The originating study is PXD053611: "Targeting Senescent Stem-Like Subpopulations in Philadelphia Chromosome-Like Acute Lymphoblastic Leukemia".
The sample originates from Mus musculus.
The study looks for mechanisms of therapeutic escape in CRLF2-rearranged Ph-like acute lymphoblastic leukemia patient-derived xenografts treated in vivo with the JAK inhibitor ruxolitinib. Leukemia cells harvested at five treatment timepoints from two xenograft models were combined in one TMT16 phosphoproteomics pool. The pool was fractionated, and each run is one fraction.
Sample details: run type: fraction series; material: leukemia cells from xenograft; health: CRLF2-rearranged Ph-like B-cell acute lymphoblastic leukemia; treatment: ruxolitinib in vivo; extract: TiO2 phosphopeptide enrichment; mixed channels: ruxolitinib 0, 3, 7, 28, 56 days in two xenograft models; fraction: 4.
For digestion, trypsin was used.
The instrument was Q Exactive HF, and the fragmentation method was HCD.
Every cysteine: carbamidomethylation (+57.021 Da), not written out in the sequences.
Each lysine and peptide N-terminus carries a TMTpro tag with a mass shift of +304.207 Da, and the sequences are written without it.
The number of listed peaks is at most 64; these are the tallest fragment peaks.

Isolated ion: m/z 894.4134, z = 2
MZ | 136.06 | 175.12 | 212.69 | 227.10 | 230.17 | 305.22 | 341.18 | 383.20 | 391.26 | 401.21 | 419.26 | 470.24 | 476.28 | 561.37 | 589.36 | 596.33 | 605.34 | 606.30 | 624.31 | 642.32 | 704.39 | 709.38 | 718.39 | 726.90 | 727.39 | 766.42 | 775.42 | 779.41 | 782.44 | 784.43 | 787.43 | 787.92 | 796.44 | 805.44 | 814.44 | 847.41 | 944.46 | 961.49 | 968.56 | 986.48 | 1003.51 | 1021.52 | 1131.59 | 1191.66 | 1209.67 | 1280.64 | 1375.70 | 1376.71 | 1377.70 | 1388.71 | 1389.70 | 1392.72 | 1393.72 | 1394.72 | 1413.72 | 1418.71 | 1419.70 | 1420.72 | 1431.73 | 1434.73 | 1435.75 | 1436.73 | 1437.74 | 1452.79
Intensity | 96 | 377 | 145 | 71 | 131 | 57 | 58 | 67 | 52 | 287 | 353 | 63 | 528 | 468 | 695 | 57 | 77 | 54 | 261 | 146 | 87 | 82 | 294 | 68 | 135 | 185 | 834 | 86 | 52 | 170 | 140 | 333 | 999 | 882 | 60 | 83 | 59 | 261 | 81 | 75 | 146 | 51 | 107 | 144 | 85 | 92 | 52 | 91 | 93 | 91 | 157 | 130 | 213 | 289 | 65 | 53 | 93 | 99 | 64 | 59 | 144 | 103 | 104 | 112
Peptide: NGLPGS(+79.97)RPGS(+79.97)PER
Probability correct: 0.99
Modifications: phosphorylation on S6 and phosphorylation on S10
Formula: C62[13C]7H117N21[15N]2O28P2
Calculated monoisotopic mass: 1786.8089 Da
Error: +1.9 ppm
Share of listed intensity explained: 28%
Bonds covered: 5 of 12
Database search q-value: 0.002
From protein: Histone acetyltransferase KAT5 (Kat5, Q8CHK4)
Residues: 81-93
Taxon: Mus musculus
Neutral mass: 1786.812 Da
Ion assignments:
589.36,b3
476.28,b2
561.37,a3
175.12,y1
419.26,b1
401.21,y3
624.31,y6-H3PO4
968.56,b7-H3PO4
383.20,y3-H2O
470.24,y4-H3PO4
305.22,whole tag
391.26,a1